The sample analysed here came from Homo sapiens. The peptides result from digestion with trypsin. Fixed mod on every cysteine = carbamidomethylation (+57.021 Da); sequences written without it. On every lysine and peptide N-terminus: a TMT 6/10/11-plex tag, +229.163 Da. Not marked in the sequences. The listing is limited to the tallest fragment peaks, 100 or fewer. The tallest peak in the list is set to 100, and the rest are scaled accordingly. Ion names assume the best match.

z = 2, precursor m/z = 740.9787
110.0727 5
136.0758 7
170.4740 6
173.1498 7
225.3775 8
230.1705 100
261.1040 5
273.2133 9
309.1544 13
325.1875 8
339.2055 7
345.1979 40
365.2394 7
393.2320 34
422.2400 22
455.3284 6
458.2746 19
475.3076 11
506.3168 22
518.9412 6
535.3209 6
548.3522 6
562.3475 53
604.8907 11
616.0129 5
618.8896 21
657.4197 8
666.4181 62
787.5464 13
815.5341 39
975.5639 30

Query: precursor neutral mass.
1479.943 Da [(m/z − 1.00728) × 2].

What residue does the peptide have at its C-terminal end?
Residue: leucine or isoleucine (L/I).

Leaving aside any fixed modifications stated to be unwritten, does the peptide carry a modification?
Negative.

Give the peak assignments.
230.1705,whole tag
309.1544,int(PPN)
325.1875,int(PNL)
345.1979,b1
422.2400,int(PPNL)
535.3209,int(PPNLL)
562.3475,b6++
618.8896,b7++
666.4181,y6
787.5464,a3
815.5341,b3

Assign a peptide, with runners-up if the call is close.
DLKPPNLLL
Chance of being right: 99%
Other candidates: none

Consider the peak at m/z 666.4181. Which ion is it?
m/z 666.4181, ion y6, the last 6 residues (PPNLLL), charge 1+.

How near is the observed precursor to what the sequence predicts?
-0.1 ppm, based on a calculated m/z of 740.9788.